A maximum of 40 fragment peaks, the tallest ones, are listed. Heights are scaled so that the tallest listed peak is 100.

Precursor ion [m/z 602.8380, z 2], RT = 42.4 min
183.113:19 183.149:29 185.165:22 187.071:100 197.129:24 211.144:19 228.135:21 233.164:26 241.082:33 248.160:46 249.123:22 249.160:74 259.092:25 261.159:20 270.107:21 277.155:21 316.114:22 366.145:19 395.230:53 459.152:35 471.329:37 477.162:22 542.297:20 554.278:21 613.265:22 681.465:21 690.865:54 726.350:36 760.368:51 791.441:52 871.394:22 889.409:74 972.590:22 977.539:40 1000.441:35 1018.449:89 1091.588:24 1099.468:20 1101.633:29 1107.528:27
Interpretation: INSVFEQVIR [high]
Theoretical neutral mass: 1203.6612 Da | Explained intensity: 10% | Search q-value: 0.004 | Organism: Chlorobaculum tepidum | Precursor neutral mass: 1203.661 Da
Peaks accounted for:
183.113 19 ?
183.149 29 ?
185.165 22 ?
187.071 100 ?
197.129 24 ?
211.144 19 ?
228.135 21 b2
233.164 26 ?
241.082 33 ?
248.160 46 ?
249.123 22 ?
249.160 74 ?
259.092 25 ?
261.159 20 ?
270.107 21 ?
277.155 21 ?
316.114 22 ?
366.145 19 ?
395.230 53 ?
459.152 35 ?
471.329 37 ?
477.162 22 ?
542.297 20 ?
554.278 21 ?
613.265 22 ?
681.465 21 ?
690.865 54 ?
726.350 36 ?
760.368 51 ?
791.441 52 y6
871.394 22 ?
889.409 74 ?
972.590 22 ?
977.539 40 y8
1000.441 35 ?
1018.449 89 ?
1091.588 24 y9
1099.468 20 ?
1101.633 29 ?
1107.528 27 ?
Likely co-fragmented peptide: YLGEIEEGFSPLPVKK, charge 3, m/z 602.66; its peaks: b2 277.16, y4 471.33, y6 681.47, y9 972.59, y10 1101.63

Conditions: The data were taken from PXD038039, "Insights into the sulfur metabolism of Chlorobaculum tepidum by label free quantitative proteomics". The specimen is from Chlorobaculum tepidum TLS. Recorded for this sample: material: extracellular sulfur globules; time: 20 hours post incubation. Peptides were generated by digestion with trypsin. The peptide ions were fragmented by HCD.